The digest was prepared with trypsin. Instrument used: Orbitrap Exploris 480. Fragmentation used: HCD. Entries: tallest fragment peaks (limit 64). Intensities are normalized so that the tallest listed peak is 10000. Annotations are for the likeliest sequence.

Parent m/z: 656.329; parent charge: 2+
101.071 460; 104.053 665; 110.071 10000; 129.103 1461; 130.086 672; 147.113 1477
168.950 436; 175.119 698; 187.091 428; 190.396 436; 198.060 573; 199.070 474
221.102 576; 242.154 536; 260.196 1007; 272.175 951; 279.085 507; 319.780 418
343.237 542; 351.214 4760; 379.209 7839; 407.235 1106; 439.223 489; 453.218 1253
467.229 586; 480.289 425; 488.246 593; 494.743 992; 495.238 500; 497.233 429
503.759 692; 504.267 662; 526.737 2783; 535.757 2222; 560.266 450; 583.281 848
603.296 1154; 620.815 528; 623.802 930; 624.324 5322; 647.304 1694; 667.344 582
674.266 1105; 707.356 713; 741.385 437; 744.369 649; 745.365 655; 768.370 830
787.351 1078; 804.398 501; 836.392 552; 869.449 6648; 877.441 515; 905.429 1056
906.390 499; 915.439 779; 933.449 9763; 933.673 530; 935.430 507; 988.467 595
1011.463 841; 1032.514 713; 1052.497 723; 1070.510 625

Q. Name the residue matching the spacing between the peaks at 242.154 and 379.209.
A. The observed gap, 137.055, agrees with the residue mass of histidine (H), 137.059.

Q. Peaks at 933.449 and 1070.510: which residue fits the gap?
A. Delta = 137.061; match: histidine (H) (residue mass 137.059).

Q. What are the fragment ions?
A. {"y1 +K": 147.113, "y2 +I": 260.196, "y3 +M(+15.99)": 407.235, "y5 +YH": 707.356, "y6 +E": 836.392, "y7 +P": 933.449, "y7^2": 467.229, "y8 +H": 1070.510, "y8^2": 535.757, "y10^2 +GI": 620.815, "b3 +AGI": 242.154, "b4 +H": 379.209, "b7 +PEY": 768.370, "b8 +H": 905.429, "b8^2": 453.218, "b9^2 +M(+15.99)": 526.737, "b10^2 +I": 583.281, "y1-H2O": 129.103, "y1-NH3": 130.086, "y3-CH4SO": 343.237, "y7-CH4SO": 869.449, "y7-H2O": 915.439, "y8-H2O": 1052.497, "y8-CH4SO^2": 503.759, "b9-CH4SO": 988.467, "a2": 101.071, "a4": 351.214, "int PEYHM(+15.99)": 674.266, "int PEYHM(+15.99)I": 787.351, "imm. M": 104.053, "imm. H": 110.071}

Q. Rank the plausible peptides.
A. AGIHPEYHM(+15.99)IK - secure

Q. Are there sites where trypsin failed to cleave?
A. Missed sites: 0.

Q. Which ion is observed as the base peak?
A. m/z 110.071 is imm. H: the immonium ion of histidine.

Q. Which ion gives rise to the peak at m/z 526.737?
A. m/z 526.737 represents b9^2, namely the first 9 residues (AGIHPEYHM), charge 2+.

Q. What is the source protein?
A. Large ribosomal subunit protein bL31 (rpmE, Q1MC25, Rhizobium johnstonii), residues 3 to 13.